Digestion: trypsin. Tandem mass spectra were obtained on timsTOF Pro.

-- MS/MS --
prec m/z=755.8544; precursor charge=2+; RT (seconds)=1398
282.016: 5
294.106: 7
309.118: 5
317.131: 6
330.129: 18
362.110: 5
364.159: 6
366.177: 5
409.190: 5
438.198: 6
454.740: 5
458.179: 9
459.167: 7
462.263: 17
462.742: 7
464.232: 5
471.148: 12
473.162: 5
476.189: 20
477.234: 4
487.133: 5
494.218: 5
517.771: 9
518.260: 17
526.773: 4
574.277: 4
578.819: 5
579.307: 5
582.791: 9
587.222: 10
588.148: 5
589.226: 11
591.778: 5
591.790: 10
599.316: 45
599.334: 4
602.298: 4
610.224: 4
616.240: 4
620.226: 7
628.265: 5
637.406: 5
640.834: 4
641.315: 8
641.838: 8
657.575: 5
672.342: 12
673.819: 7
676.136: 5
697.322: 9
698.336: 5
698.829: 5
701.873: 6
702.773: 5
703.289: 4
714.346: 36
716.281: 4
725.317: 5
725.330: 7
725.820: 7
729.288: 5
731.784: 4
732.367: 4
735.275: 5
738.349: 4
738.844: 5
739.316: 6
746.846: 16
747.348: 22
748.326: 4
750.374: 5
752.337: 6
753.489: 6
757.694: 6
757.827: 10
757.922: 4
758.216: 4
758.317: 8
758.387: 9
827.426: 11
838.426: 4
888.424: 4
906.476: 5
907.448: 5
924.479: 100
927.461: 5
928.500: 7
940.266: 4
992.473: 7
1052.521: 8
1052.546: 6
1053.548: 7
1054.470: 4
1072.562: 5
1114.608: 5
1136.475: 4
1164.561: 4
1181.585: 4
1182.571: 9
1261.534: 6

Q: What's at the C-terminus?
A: Arginine, symbol R.

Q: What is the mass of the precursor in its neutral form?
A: The value is 1509.694 Da, the product of (m/z − 1.00728) and 2.

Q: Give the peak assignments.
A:
ion	m/z
b3	330.13
int(LDH)	366.18
b4	459.17
y4	462.26
y8(2+)	462.74
y9-H2O(2+)	517.77
y9-NH3(2+)	518.26
y9(2+)	526.77
y10-NH3(2+)	582.79
b5	587.22
y5	599.33
y11(2+)	640.83
y6-NH3	697.32
y12(2+)	698.34
y6	714.35
p-H2O(2+)	746.85
p-NH3(2+)	747.35
y7	827.43
y8-H2O	906.48
y8-NH3	907.45
y8	924.48
y9	1052.55
y9 13C	1053.55
b10	1136.48
y10-NH3	1164.56
y10	1181.59

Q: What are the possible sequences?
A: DDVEQPLDHSSLR, confident, 99%

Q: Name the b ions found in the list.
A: b3, b4, b5 and b10.

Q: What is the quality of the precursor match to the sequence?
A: The theoretical m/z is 755.8603, which gives an error of -7.7 ppm.

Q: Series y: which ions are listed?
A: y4, y5, y6, y7, y8, y9, y10, y11 and y12.

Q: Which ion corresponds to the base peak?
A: The ion y8 gives the peak at m/z 924.479; it corresponds to the last 8 residues (PLDHSSLR), charge 1+.